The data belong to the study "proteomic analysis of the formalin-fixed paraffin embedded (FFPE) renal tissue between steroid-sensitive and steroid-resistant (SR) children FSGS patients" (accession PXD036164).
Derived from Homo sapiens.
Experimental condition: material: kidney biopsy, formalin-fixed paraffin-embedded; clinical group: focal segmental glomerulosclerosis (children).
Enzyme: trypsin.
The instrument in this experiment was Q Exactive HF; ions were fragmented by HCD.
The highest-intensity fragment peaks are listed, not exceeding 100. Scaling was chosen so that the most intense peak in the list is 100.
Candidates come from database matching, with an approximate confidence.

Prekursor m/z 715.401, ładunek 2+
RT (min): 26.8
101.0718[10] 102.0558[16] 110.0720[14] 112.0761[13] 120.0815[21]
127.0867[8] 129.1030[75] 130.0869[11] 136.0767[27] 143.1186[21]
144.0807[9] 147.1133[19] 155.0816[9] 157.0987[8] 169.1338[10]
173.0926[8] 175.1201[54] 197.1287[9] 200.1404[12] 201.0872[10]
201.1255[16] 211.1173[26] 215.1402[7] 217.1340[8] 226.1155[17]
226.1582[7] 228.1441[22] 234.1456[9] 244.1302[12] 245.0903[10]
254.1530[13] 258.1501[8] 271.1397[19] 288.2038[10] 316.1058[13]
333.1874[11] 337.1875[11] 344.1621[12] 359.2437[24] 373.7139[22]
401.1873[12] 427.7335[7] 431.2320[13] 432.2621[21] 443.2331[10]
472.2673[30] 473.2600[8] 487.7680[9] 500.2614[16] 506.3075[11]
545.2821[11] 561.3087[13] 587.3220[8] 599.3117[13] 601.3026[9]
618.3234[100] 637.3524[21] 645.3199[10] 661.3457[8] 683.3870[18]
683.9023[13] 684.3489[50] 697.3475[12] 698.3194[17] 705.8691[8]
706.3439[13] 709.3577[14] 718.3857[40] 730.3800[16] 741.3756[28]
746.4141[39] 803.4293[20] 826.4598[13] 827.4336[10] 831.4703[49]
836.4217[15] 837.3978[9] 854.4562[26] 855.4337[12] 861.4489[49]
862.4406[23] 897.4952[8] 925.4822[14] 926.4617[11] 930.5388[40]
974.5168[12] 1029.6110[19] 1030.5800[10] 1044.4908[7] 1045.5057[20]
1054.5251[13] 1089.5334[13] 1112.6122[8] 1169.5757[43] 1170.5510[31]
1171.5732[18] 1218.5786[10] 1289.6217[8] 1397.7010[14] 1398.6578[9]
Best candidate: K(+27.99)PM(+15.99)VVLGSSALQR, fairly confident, 90%
Theoretical neutral mass: 1428.7759 Da; Matched intensity: 23%; Cleavages seen: 7 of 12; Measured neutral mass: 1428.787 Da; Stretches of unproven order: G7-Q12
Marked peaks: 175.1201 [y1], 718.3857 [y7], 831.4703 [y8], 930.5388 [y9], 1029.6110 [y10], 637.3524 [y12++], 254.1530 [b2], 401.1873 [b3], 500.2614 [b4], 506.3075 [y10-H2O++], 337.1875 [b3-CH4SO], 925.4822 [b9-H2O], 926.4617 [b9-NH3], 129.1030 [a1], 226.1582 [a2], 443.2331 [int(PM(+15.99)VV)], 101.0718 [imm. Q]